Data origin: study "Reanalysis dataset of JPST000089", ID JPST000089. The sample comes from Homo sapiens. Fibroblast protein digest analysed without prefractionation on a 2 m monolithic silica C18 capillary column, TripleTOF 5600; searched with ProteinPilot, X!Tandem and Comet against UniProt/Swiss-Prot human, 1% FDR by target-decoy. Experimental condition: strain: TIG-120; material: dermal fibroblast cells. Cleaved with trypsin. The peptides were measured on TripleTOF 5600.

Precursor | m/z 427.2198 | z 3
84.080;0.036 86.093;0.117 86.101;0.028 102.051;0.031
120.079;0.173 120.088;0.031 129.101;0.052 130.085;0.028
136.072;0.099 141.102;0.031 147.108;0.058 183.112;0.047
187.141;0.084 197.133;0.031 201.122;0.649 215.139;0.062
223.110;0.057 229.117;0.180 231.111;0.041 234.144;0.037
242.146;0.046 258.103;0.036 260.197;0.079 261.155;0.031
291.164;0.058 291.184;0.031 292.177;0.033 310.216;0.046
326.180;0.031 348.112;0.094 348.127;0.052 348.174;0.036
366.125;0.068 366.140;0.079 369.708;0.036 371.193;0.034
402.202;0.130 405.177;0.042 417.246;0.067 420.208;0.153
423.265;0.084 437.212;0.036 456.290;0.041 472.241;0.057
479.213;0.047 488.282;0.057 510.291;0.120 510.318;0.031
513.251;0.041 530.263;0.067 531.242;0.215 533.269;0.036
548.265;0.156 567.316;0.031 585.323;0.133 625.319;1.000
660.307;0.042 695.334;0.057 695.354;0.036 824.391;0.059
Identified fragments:
y2 +SK: 234.144
y3 +G: 291.164
y4 +E: 420.208
y5 +Q: 548.265
y6 +F: 695.334
y6++: 348.174
y7 +E: 824.391
y9++ +LQ: 533.269
b2 +LT: 215.139
b5 +LQE: 585.323
y1-H2O: 129.101
y1-NH3: 130.085
y4-H2O: 402.202
y5-H2O: 530.263
y5-NH3: 531.242
b3-H2O: 310.216
b5-H2O: 567.316
a2: 187.141
int(LQE): 371.193
int(QEF): 405.177
int(TLQE): 472.241
immonium K-NH3: 84.080
immonium F: 120.079
Assignment: LTLQEFQEGSK
Probability correct: 0.99
Runners-up: n/a
PTMs: none | Molecular formula: C56H90N14O20 | Calculated monoisotopic mass: 1278.6456 Da | Mass error: -6.3 ppm | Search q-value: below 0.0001 | Taxon: Homo sapiens | Precursor neutral mass: 1278.638 Da